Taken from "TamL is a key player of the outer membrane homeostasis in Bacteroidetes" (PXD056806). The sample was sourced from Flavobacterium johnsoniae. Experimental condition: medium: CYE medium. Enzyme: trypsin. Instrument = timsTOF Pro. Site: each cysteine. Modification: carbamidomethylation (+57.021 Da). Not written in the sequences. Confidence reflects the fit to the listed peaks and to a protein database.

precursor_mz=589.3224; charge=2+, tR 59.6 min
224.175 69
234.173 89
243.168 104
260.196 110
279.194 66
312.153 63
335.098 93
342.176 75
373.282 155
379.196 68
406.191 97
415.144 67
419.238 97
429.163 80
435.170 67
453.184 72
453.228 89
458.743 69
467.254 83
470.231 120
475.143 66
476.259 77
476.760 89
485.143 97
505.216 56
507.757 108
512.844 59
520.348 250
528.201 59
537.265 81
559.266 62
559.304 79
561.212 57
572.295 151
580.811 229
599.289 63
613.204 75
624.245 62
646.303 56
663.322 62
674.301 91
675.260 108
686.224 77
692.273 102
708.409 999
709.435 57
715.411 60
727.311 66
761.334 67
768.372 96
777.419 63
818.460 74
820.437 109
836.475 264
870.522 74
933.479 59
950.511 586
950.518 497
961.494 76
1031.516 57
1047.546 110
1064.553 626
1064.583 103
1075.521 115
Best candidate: INNQGMFILK
Certainty: high
Precursor error: -1.9 ppm
Explained intensity: 44%
From protein: Lipocalin-like domain-containing protein (SAMN05444388_103242, A0A1M5KWN4)
Location: 106-115
Taxon: Flavobacterium johnsoniae
Precursor neutral mass: 1176.630 Da
Specificity: one end was not made by the enzyme
Order not fixed by the main ion series: G5-M6, L9-K10
Fragment matches:
243.17,y2-NH3
260.20,y2
342.18,b3
373.28,y3
470.23,b4
520.35,y4
580.81,parent-NH3++
708.41,y6
836.48,y7
933.48,y8-NH3
950.51,y8
1064.55,y9